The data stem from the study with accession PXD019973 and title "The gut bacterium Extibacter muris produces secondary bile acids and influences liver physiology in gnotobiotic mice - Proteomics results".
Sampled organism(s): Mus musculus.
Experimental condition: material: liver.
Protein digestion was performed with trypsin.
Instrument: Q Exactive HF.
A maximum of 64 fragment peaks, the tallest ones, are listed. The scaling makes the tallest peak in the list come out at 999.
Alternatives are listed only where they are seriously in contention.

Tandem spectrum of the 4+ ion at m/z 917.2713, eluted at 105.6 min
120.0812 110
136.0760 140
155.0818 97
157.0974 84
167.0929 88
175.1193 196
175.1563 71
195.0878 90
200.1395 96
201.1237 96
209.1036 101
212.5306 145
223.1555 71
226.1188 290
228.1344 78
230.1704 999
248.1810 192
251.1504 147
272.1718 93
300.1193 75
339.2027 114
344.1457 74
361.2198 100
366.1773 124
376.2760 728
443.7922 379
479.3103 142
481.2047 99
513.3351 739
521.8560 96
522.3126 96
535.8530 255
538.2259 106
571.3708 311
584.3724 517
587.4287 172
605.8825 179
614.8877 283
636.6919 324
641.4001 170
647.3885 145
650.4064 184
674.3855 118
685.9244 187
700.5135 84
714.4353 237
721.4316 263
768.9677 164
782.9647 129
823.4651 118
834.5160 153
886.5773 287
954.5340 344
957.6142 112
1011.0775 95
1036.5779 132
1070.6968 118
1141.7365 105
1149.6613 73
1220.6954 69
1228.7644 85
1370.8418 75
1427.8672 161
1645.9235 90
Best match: (tmt)-K(tmt)IADALASAAGHLDDLPGALSALSDLHAHK(tmt) (99%)
Calculated mass: 3665.0509 Da
Intensity explained: 85%
Bonds covered: 21 of 29
Matched peaks:
ion	m/z
y(1)	376.2760
y(2)	513.3351
y(3)	584.3724
y(4)	721.4316
y(4)²⁺	361.2198
y(5)	834.5160
y(7)	1036.5779
y(8)	1149.6613
y(9)	1220.6954
y(14)	1645.9235
y(14)²⁺	823.4651
b(1)	587.4287
b(2)	700.5135
b(4)	886.5773
b(4)²⁺	443.7922
b(5)	957.6142
b(5)²⁺	479.3103
b(6)	1070.6968
b(6)²⁺	535.8530
b(7)	1141.7365
b(7)²⁺	571.3708
b(8)	1228.7644
b(8)²⁺	614.8877
b(9)²⁺	650.4064
b(10)	1370.8418
b(10)²⁺	685.9244
b(11)	1427.8672
b(11)²⁺	714.4353
b(12)²⁺	782.9647
b(12)³⁺	522.3126
b(15)²⁺	954.5340
b(15)³⁺	636.6919
b(16)²⁺	1011.0775
b(16)³⁺	674.3855
b(8)-H2O²⁺	605.8825
b(9)-H2O²⁺	641.4001
int(PG)	155.0818
int(GH-CO)	167.0929
int(GH)	195.0878
int(LS)	201.1237
int(HA)	209.1036
int(HL-CO)	223.1555
int(PGA)	226.1188
int(HL)	251.1504
int(LPGA)	339.2027
int(LDD)	344.1457
int(HLD)	366.1773
int(HLDD)	481.2047
tag ion	230.1704